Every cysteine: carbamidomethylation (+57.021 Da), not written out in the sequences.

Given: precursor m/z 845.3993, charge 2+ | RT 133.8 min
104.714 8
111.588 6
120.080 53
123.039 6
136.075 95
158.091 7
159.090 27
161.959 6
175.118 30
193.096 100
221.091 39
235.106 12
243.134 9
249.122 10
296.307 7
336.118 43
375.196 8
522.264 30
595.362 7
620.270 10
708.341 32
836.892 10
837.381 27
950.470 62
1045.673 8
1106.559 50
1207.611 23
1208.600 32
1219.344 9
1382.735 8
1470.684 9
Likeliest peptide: GYDFTGVLEWFAER
ID confidence: almost certain, 99%
Molecular formula: C80H108N18O23
Error: +0.3 ppm
Matched intensity: 82%
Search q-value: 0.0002
Protein's organism: Brugia malayi
Order not fixed by the main ion series: G1-Y2, G6-V7, A12-E13
Labelled peaks: 175.118 y1, 375.196 y3, 522.264 y4, 708.341 y5, 837.381 y6, 950.470 y7, 1106.559 y9, 1207.611 y10, 221.091 b2, 336.118 b3, 158.091 y1-NH3, 193.096 a2, 243.134 internal LE, 249.122 internal FT, 120.080 F immonium, 136.075 Y immonium, 159.090 W immonium

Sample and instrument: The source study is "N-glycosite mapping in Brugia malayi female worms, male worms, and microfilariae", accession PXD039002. The specimen is from Brugia malayi. Digestion: trypsin. Recorded with HCD fragmentation (instrument: Q Exactive).